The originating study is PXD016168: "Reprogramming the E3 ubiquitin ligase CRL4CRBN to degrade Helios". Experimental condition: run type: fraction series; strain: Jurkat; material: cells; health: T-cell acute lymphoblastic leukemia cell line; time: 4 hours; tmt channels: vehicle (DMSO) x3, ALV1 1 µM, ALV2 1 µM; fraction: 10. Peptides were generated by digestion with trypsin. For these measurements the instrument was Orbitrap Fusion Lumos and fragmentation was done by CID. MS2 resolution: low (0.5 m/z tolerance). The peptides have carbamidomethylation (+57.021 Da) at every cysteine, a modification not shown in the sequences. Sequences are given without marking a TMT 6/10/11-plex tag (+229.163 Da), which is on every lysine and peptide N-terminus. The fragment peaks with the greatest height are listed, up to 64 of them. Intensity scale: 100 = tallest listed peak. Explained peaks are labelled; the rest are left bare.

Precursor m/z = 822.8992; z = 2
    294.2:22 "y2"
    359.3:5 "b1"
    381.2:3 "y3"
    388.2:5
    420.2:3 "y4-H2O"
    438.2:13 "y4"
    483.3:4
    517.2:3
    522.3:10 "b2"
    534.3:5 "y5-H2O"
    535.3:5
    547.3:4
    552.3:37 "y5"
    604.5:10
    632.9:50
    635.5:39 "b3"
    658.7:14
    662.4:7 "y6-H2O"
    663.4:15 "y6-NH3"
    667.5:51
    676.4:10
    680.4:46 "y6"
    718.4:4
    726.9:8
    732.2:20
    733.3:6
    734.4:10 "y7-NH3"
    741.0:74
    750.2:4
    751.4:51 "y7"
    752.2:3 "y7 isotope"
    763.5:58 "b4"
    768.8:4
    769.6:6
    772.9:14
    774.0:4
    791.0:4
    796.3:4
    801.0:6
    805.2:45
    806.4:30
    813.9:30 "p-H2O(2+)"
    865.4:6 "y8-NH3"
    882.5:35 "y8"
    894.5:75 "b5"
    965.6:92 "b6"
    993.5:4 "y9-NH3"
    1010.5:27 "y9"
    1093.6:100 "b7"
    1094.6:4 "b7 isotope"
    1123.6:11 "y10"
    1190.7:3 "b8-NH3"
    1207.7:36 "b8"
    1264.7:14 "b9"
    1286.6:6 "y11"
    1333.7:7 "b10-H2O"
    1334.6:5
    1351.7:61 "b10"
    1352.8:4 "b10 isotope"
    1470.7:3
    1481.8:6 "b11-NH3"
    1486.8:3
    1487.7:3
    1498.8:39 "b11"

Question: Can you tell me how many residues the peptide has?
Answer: A total of 12 residues.

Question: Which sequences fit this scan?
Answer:
1) EYLQMAQNGSFQ 99%

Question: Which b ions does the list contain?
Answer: b1, b2, b3, b4, b5, b6, b7, b8, b9, b10 and b11.

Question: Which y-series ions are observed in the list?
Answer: y2, y3, y4, y5, y6, y7, y8, y9, y10 and y11.

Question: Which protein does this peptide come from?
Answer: Cysteine--tRNA ligase, cytoplasmic (CARS1, P49589), residues 737 to 748.

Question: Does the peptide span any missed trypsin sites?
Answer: There are none.